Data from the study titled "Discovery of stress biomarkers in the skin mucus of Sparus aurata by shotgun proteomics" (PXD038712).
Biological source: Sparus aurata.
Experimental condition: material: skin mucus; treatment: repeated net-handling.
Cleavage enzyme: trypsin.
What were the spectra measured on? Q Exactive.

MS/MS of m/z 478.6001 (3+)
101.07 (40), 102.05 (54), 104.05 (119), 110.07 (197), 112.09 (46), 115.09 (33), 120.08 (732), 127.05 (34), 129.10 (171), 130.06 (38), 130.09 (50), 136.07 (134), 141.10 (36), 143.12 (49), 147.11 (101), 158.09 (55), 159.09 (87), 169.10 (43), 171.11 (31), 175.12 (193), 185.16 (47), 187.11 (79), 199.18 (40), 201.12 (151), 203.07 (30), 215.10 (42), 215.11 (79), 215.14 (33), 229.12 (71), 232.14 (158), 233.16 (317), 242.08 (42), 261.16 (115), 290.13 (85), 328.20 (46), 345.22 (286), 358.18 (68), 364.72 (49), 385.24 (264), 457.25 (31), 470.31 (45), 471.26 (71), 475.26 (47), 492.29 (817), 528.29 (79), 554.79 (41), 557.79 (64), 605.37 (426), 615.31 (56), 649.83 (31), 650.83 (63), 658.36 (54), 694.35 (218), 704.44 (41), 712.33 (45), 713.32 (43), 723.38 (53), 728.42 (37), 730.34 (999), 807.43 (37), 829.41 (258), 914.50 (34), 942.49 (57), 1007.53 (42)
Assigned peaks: y_1 = 175.12, y_2 = 232.14, y_3 = 345.22, y_4 = 492.29, y_5 = 605.37, y_6 = 704.44, b_3 = 358.18, b_4 = 471.26, b_5 = 528.29, b_6 = 615.31, b_7 = 730.34, b_8 = 829.41, b_9 = 942.49, y_1-17 = 158.09, y_2-17 = 215.11, y_3-17 = 328.20, y_4-17 = 475.26, b_7-18 = 712.33, b_7-17 = 713.32, a_9 = 914.50, internal LG-28 = 143.12, internal LG = 171.11, internal DV-28 = 187.11, internal SL = 201.12, internal SD = 203.07, internal DV = 215.10, internal LF-28 = 233.16, internal LF = 261.16, imm(R-17) = 112.09, imm(F) = 120.08
Peptide matches:
#1 RNSLGSDVLFIGR, 0.99
Modifications: none
Theoretical neutral mass: 1432.7787 Da
Matched intensity: 69%
Bond coverage: 10 of 12
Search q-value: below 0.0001
Protein match: 5'-3' exoribonuclease (XRN2, A0A671WZZ8)
Residues: 688-700